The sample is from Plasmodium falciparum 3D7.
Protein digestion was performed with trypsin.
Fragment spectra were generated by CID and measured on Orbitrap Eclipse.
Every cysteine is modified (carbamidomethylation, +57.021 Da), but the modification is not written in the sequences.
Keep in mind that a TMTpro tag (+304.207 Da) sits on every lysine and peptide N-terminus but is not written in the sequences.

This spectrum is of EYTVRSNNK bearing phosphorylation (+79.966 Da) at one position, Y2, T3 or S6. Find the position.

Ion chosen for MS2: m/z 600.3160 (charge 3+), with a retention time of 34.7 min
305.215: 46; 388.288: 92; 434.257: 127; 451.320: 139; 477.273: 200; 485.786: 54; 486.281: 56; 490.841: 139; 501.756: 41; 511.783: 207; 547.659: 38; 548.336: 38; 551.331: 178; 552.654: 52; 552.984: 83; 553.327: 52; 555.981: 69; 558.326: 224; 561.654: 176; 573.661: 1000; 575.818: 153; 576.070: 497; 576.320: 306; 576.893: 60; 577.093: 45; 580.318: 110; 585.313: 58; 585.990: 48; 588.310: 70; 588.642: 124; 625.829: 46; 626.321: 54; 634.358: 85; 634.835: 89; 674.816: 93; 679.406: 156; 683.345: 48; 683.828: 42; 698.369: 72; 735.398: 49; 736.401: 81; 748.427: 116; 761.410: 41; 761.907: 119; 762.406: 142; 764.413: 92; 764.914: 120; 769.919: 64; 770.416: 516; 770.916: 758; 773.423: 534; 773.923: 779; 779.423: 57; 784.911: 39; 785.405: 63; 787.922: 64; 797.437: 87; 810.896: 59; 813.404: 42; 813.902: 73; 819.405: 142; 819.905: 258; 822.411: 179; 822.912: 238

b5^2+ at 477.273, b3 at 698.369 and b4 at 797.437 can be explained by S6 but not by T3. Agreement with b5^2+ at 477.273, b3 at 698.369 and b4 at 797.437 is found for S6 but not for Y2. The residue carrying it is S6: EYTVRS[Phospho]NNK.

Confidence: 0.99
Identified fragments:
305.215	intact tag
434.257	b1
451.320	y1
477.273	b5^2+
501.756	y5^2+
511.783	b6-H3PO4^2+
548.336	y2-NH3
625.829	b8-H3PO4^2+
634.358	y8-H3PO4^2+
674.816	b8^2+
679.406	y3
683.345	y8^2+
698.369	b3
748.427	y4-H3PO4
779.423	b4-H2O
797.437	b4